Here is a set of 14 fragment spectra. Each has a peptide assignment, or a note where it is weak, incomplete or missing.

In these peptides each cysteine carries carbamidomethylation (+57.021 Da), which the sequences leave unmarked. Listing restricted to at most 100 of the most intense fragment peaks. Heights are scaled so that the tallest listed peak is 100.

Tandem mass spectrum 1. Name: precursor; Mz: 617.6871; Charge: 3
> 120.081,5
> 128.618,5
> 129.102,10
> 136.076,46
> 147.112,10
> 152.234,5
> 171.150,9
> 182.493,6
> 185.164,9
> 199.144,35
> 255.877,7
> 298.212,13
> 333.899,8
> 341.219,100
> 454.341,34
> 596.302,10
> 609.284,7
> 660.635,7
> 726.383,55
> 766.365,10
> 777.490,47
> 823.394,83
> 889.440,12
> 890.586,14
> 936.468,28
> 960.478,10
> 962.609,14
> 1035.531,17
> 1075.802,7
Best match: unidentified
Measured neutral mass: 1850.039 Da

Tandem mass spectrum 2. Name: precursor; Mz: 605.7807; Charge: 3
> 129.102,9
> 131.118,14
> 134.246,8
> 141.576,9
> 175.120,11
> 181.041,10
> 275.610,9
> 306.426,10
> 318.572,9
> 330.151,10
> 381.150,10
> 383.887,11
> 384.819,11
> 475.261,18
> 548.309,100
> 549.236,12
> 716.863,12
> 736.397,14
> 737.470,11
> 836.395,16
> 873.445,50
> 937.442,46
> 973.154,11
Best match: no confident match
Measured neutral mass: 1814.320 Da

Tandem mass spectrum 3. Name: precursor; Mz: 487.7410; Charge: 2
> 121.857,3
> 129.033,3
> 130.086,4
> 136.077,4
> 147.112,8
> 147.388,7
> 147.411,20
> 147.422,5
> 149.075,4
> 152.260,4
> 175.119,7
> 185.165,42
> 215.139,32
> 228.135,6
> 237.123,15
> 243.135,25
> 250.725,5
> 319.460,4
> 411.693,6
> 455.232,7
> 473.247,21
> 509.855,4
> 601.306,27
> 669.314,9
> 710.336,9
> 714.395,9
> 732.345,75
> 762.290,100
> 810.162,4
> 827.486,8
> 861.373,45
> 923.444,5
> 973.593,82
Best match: LEMQNSPR [90%]
Modified residues: none; Precursor error: +2.4 ppm; Share of listed intensity explained: 32%; Bond coverage: 4 of 7; Measured neutral mass: 973.467 Da
Fragment assignments:
- 175.119: y1
- 215.139: a2
- 243.135: b2
- 455.232: y4-H2O
- 473.247: y4
- 601.306: y5
- 732.345: y6

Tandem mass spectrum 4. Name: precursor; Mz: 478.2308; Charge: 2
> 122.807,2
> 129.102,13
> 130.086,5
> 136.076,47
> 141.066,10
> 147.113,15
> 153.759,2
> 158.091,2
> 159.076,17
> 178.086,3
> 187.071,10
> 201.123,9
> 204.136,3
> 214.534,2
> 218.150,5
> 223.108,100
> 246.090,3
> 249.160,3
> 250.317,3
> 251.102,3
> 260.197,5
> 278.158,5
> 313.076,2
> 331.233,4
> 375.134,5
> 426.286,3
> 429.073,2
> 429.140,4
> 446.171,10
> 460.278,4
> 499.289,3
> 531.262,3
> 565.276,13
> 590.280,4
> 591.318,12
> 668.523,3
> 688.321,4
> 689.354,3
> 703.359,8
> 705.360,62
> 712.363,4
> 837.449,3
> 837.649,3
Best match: SYNMEALK [98%]
Modified residues: none; Precursor error: -1.1 ppm; Share of listed intensity explained: 69%; Bond coverage: 6 of 7; Measured neutral mass: 954.447 Da
Fragment assignments:
- 129.102: y1-H2O
- 130.086: y1-NH3
- 136.076: imm Y
- 147.113: y1
- 223.108: a2
- 246.090: internal NM
- 251.102: b2
- 260.197: y2
- 331.233: y3
- 375.134: internal NME
- 446.171: internal NMEA
- 460.278: y4
- 591.318: y5
- 688.321: y6-NH3
- 705.360: y6

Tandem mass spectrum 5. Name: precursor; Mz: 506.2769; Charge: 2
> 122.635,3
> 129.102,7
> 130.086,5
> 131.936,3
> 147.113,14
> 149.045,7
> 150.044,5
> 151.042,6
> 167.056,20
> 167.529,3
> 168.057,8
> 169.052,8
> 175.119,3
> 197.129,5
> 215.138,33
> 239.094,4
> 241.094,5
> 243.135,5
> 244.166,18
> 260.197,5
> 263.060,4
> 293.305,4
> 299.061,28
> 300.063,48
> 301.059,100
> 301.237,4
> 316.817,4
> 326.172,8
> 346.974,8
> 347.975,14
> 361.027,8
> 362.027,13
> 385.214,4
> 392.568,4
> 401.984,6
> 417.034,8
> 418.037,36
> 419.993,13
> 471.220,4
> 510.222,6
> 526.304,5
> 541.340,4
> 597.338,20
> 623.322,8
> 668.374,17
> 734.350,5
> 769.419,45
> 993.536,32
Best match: ELTAAHELK [99%]
Modified residues: none; Precursor error: -0.4 ppm; Share of listed intensity explained: 29%; Bond coverage: 7 of 8; Measured neutral mass: 1010.539 Da
Fragment assignments:
- 129.102: y1-H2O
- 130.086: y1-NH3
- 147.113: y1
- 215.138: a2
- 243.135: b2
- 260.197: y2
- 326.172: b3-H2O
- 385.214: y7(2+)
- 526.304: y4
- 597.338: y5
- 623.322: b6
- 668.374: y6
- 734.350: b7-H2O
- 769.419: y7

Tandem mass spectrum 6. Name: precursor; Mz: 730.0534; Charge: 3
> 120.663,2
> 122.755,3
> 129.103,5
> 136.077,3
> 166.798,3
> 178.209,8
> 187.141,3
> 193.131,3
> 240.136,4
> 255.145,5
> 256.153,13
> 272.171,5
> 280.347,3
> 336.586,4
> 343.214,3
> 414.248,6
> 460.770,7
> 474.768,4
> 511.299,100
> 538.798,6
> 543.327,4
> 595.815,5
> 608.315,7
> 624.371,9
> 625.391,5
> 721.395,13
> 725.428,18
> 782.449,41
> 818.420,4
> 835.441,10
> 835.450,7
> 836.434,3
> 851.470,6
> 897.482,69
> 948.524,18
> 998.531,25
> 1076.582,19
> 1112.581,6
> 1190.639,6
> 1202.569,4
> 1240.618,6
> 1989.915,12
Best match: KEVNHLNIGANTNGTLPAAPR isolated at M+1 [90%]
Modified residues: none; Share of listed intensity explained: 59%; Bond coverage: 12 of 20; Measured neutral mass: 2187.138 Da (M+1 peak)
Fragment assignments:
- 240.136: b2-H2O
- 255.145: y2-NH3
- 256.153: y5(2+)
- 272.171: y2
- 343.214: y3
- 414.248: y4
- 474.768: b8(2+)
- 511.299: y5
- 538.798: b10(2+)
- 595.815: b11(2+)
- 608.315: b5
- 721.395: b6
- 725.428: y7
- 782.449: y8
- 818.420: b7-NH3
- 835.441: b7
- 948.524: b8
- 1076.582: b10
- 1190.639: b11

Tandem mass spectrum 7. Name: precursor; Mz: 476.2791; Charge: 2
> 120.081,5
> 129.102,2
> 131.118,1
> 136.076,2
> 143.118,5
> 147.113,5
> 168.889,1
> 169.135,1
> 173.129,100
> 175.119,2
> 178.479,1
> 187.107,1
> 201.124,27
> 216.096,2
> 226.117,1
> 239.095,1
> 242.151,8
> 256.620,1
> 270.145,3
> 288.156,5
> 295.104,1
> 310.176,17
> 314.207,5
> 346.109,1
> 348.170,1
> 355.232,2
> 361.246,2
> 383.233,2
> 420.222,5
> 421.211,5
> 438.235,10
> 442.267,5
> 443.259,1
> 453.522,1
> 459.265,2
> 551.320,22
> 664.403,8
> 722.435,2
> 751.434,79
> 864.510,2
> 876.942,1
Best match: SLSLLQYK [99%]
Modified residues: none; Precursor error: -0.0 ppm; Share of listed intensity explained: 90%; Bond coverage: 7 of 7; Measured neutral mass: 950.544 Da
Fragment assignments:
- 129.102: y1-H2O
- 136.076: imm Y
- 147.113: y1
- 173.129: a2
- 201.124: b2
- 242.151: internal LQ
- 270.145: b3-H2O
- 288.156: b3
- 310.176: y2
- 314.207: internal LSL
- 355.232: internal LLQ
- 383.233: b4-H2O
- 420.222: y3-H2O
- 421.211: y3-NH3
- 438.235: y3
- 442.267: internal SLLQ
- 551.320: y4
- 664.403: y5
- 751.434: y6
- 864.510: y7

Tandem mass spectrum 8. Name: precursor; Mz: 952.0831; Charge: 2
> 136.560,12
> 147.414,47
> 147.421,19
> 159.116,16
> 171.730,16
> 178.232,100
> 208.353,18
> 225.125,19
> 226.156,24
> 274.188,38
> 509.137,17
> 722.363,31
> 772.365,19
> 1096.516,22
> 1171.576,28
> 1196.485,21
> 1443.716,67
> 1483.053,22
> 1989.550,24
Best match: no peptide assigned
Measured neutral mass: 1902.152 Da

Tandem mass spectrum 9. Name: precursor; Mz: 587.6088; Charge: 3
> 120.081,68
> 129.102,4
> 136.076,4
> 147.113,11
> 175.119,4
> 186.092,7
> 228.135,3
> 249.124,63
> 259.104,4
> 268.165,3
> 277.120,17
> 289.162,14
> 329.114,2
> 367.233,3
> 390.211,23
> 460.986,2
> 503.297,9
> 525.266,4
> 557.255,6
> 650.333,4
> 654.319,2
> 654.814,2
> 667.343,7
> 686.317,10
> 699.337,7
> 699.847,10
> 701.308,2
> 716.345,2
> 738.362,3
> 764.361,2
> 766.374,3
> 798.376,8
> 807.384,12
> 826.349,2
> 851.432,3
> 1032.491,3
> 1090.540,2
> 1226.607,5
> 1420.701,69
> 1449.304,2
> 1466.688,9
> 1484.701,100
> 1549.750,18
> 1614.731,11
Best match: no peptide assigned
Measured neutral mass: 1759.805 Da

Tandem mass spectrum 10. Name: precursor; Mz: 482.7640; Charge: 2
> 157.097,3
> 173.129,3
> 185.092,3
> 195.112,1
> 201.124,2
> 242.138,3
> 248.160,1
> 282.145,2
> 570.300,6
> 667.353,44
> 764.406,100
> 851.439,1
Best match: LSPPSPGGPR [98%]
Modified residues: none; Precursor error: -0.3 ppm; Share of listed intensity explained: 99%; Bond coverage: 5 of 9; Measured neutral mass: 963.513 Da
Fragment assignments:
- 157.097: internal SP-CO
- 173.129: a2
- 185.092: internal SP
- 195.112: internal PP
- 201.124: b2
- 242.138: y5(2+)
- 282.145: internal SPP
- 570.300: y6
- 667.353: y7
- 764.406: y8
- 851.439: y9

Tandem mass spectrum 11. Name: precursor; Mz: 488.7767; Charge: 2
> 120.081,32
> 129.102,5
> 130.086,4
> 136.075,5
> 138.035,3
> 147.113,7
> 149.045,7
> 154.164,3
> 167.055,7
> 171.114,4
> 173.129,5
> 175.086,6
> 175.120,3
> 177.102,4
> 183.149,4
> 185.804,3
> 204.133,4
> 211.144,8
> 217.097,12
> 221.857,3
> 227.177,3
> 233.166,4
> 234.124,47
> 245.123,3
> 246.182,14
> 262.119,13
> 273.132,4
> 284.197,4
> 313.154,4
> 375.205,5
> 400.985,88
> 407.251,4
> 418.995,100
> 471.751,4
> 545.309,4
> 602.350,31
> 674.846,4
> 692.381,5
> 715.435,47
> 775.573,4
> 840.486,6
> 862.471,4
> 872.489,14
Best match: NFLLNEVK [40%]
Measured neutral mass: 975.539 Da
Fragment assignments:
- 120.081: imm F
- 129.102: y1-H2O
- 130.086: y1-NH3
- 147.113: y1
- 234.124: a2
- 246.182: y2
- 262.119: b2
- 375.205: b3
- 602.350: y5
- 715.435: y6

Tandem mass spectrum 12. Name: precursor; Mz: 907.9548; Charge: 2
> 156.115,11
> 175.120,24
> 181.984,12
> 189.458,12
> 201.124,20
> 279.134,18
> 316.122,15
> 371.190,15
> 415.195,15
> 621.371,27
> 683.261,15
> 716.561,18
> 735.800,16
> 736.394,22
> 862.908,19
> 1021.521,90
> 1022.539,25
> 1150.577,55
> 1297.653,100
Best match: none found
Measured neutral mass: 1813.895 Da

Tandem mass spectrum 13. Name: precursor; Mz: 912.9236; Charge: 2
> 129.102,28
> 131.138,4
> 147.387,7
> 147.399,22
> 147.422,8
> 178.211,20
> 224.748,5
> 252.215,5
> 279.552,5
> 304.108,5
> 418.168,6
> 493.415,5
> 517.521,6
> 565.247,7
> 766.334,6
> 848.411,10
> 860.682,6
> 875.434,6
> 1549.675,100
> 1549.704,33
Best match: not identified
Measured neutral mass: 1823.833 Da

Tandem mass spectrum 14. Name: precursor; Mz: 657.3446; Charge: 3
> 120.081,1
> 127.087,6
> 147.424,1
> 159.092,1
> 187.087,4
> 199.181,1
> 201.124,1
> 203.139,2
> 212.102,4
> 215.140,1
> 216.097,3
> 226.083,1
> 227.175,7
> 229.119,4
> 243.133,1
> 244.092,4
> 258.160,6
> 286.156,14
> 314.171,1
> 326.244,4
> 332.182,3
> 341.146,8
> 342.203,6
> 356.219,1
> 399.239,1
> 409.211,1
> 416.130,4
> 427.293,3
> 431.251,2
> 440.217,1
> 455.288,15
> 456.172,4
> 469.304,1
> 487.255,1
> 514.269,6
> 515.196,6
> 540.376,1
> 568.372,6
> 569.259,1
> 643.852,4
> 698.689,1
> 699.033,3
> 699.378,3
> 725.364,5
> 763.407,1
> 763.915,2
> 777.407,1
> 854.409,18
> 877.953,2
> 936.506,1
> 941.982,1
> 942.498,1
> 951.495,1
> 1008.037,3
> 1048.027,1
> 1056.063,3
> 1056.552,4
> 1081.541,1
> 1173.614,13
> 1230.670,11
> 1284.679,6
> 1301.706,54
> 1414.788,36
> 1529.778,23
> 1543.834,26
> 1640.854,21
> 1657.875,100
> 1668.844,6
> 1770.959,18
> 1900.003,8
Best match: unidentified
Measured neutral mass: 1969.012 Da

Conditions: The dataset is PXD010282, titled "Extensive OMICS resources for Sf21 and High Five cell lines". Organisms in this study: Spodoptera frugiperda and Trichoplusia ni. Proteins were subjected to digestion with trypsin. Where isotope peaks gave a fragment's charge, it was converted to its singly charged m/z.